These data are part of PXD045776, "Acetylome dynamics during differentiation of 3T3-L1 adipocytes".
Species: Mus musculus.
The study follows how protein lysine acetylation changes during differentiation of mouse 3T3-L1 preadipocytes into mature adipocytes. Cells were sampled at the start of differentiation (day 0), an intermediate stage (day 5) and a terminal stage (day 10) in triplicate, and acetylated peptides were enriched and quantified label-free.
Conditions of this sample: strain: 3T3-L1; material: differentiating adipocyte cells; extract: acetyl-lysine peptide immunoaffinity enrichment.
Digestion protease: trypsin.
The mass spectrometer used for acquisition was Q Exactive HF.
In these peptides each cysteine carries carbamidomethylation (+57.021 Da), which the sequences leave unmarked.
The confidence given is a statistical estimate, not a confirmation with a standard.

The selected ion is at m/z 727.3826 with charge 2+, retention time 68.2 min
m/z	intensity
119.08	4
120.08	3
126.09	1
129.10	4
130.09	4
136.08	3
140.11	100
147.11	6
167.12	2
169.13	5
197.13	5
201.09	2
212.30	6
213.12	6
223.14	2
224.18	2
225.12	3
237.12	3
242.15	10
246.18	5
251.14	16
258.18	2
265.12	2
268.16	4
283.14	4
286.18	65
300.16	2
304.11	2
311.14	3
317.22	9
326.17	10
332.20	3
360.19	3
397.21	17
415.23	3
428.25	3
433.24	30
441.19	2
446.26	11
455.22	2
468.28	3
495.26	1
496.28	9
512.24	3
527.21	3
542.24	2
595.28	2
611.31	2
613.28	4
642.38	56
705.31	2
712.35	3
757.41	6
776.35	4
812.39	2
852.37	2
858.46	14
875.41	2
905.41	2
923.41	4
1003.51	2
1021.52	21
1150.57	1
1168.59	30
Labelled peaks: {"286.18": "b2", "642.38": "y6", "1168.59": "y10", "433.24": "b3", "1021.52": "y9", "397.21": "int. PVEA", "858.46": "y8", "446.26": "y4", "326.17": "int. PVE", "317.22": "y3", "496.28": "int. PVEAV", "757.41": "y7", "147.11": "y1", "197.13": "int. PV", "169.13": "int. PV-CO", "246.18": "y2", "129.10": "y1-H2O", "268.16": "b2-H2O", "283.14": "int. FY-CO", "130.09": "y1-NH3", "332.20": "int. K(+56.03)F", "415.23": "b3-H2O", "237.12": "int. YT-CO", "527.21": "int. FYTD", "120.08": "F immonium", "136.08": "Y immonium", "311.14": "int. FY", "428.25": "y4-H2O", "258.18": "a2", "455.22": "b7++", "1003.51": "y9-H2O", "300.16": "int. VEA", "201.09": "int. EA", "265.12": "int. YT", "495.26": "int. K(+56.03)FY", "1150.57": "y10-H2O"}
Hits:
- TK(+56.03)FYTDPVEAVK | 0.90
Modified residues: propionylation on K2
Molecular formula: C68H104N14O21
Matched intensity: 64%
Backbone bonds with an ion: 10 of 11
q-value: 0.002
Source protein: Succinyl-CoA:3-ketoacid coenzyme A transferase 1, mitochondrial (Oxct1, Q9D0K2)
Organism: Mus musculus